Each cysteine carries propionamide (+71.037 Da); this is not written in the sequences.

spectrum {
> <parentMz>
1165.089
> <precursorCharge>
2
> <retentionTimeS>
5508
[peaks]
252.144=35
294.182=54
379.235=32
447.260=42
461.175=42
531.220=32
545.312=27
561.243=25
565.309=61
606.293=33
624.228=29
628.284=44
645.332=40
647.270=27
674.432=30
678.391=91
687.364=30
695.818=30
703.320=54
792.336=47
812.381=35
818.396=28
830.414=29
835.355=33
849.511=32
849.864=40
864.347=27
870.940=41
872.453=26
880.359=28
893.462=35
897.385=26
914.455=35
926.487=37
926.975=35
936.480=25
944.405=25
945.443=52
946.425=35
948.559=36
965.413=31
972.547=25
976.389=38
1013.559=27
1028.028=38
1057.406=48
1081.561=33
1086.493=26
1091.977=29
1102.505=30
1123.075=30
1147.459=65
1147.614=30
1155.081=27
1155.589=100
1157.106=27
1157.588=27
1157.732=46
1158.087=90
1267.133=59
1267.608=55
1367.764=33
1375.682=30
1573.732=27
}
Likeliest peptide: GLTWLM(ox)EDTLQ(deam)APTPLQIER
Match probability: 0.20
Lower-ranked matches: CPPSAGQTYSQRFFVPPTFK - 0.15
More than one sequence is compatible with the scan.
Observed mass: 2328.163 Da
Assignments for the first candidate: [(545.31, "y4+"), (870.94, "y15-H2O++"), (936.48, "y16++"), (944.41, "b8-H2O+"), (1367.76, "y12+")]

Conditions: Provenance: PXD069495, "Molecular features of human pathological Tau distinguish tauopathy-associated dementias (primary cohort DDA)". This sample is of Homo sapiens origin. Conditions of this sample: material: cerebral cortex; clinical group: chronic traumatic encephalopathy; extract: sarkosyl-insoluble fraction. The protease here was trypsin. Recorded on timsTOF Pro.